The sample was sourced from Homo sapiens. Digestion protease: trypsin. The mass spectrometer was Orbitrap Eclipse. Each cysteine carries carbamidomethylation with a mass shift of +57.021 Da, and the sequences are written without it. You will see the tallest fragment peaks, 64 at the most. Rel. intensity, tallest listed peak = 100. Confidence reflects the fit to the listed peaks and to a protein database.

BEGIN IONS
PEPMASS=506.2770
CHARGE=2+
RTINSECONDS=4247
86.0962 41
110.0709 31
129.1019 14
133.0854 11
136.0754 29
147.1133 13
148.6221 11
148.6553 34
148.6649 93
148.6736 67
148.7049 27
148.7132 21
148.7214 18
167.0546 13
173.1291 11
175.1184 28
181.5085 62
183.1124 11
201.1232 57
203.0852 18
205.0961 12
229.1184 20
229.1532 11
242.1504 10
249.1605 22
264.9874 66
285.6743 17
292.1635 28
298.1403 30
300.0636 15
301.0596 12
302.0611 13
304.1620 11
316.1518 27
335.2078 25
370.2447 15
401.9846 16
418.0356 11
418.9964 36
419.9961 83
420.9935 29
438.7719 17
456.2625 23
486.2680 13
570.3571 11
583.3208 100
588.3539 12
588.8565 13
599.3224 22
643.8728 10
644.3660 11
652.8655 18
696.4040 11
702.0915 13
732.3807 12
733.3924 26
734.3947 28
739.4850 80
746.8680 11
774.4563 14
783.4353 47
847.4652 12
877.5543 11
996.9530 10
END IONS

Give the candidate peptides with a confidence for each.
DLSLPPVDR
Conf.: 99%

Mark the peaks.
- y1 +R, 175.1184
- y4 +PVD, 486.2680
- y5 +P, 583.3208
- y5^2, 292.1635
- y6 +L, 696.4040
- y7 +S, 783.4353
- b2 +DL, 229.1184
- b3 +S, 316.1518
- b3-H2O, 298.1403
- a2, 201.1232
- immonium L/I, 86.0962

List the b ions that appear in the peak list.
b2 and b3.